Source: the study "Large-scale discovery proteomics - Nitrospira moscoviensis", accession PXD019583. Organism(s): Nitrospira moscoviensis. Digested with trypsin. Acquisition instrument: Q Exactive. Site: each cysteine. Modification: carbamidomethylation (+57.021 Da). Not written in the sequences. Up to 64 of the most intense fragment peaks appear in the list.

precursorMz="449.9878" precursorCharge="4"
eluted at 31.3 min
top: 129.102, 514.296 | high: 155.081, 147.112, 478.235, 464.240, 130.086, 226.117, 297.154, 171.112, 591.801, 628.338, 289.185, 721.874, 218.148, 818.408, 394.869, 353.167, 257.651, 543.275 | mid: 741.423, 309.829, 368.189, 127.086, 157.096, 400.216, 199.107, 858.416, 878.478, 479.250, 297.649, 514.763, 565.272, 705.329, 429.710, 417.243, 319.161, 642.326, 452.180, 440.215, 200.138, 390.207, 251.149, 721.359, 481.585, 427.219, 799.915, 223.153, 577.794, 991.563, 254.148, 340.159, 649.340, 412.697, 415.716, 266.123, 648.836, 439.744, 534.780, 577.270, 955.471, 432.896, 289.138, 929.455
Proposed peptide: TPGVGEHQLHINPQAAK
Match confidence: 0.99
Could also be: none found
Molecular formula: C78H125N25O24 | Monoisotopic mass: 1795.9329 Da | Explained intensity: 53% | Observed mass: 1795.922 Da | Order not fixed by the main ion series: T1-P2, G3-V4, G5-Q8
Peak identities: {"147.11": "y1", "218.15": "y2", "289.19": "y3", "417.24": "y4", "514.30": "y5", "257.65": "y5++", "628.34": "y6", "741.42": "y7", "878.48": "y8", "439.74": "y8++", "991.56": "y9", "721.87": "y13++", "481.59": "y13+++", "799.92": "y15++", "199.11": "b2", "642.33": "b12++", "129.10": "y1-H2O", "130.09": "y1-NH3", "200.14": "y2-H2O", "400.22": "y4-NH3", "171.11": "a2", "254.15": "int(PGV)", "297.15": "int(PQA)", "340.16": "int(NPQ)", "368.19": "int(PQAA)", "440.22": "int(PGVGE)", "577.27": "int(PGVGEH)"}